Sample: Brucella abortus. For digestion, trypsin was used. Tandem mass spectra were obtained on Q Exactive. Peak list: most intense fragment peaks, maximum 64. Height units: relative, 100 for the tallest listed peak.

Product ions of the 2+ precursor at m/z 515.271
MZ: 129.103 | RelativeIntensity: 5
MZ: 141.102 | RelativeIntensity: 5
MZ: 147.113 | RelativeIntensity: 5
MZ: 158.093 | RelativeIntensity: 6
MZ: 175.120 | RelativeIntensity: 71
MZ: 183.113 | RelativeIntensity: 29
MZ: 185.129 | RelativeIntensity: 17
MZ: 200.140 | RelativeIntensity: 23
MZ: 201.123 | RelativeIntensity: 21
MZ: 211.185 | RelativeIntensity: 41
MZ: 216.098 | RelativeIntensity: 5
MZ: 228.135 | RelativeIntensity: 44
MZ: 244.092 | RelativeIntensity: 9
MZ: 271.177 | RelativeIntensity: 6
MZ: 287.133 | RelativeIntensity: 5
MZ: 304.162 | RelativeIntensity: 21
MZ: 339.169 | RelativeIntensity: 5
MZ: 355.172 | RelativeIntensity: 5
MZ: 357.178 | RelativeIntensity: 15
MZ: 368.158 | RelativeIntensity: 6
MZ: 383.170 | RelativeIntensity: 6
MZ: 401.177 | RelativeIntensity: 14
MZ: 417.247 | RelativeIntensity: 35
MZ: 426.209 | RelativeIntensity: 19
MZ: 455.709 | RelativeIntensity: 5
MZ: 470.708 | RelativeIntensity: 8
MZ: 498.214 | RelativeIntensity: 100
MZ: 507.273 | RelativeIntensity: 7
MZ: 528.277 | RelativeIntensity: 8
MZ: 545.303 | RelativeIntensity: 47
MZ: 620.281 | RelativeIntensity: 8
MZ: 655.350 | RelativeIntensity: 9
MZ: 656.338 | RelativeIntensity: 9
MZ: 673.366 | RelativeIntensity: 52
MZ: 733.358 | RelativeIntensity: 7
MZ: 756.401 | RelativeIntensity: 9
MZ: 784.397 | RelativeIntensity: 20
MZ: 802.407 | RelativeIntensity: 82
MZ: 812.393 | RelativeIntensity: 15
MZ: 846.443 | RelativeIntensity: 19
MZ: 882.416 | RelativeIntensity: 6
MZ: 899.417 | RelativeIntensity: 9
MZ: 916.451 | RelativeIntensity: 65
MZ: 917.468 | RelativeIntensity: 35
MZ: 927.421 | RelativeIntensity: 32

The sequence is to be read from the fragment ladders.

At charge 2+, a precursor m/z of 515.271 gives a neutral mass of 1028.527 Da.

Reading from the C-terminal end, the y series starts at water plus a proton (19.018):
y1 175.120: +156.102 = R
y2 304.162: +129.042 = E
y3 417.247: +113.085 = L/I
y4 545.303: +128.056 = Q
y5 673.366: +128.063 = Q
y6 802.407: +129.041 = E
y7 916.451: +114.044 = N
Spacing between the final y ion and MH+: 113.08 = L/I

From the N-terminus, the b series, with one proton (1.007) as its origin:
b2 228.135: +227.128 = maybe A + R, or L/I + N, or Q + V; order not shown
b3 357.178: +129.043 = E

The spectrum is assigned to LNEQQLER, calculated mass 1028.525 Da. Caveat: nothing in these steps tells L from I.

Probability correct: 0.99
Fragment ions: 158.093 = y1-NH3; 175.120 = y1; 200.140 = a2; 216.098 = internal NE-CO; 228.135 = b2; 244.092 = internal NE; 287.133 = y2-NH3; 304.162 = y2; 339.169 = b3-H2O; 357.178 = b3; 417.247 = y3; 528.277 = y4-NH3; 545.303 = y4; 655.350 = y5-H2O; 656.338 = y5-NH3; 673.366 = y5; 784.397 = y6-H2O; 802.407 = y6; 899.417 = y7-NH3; 916.451 = y7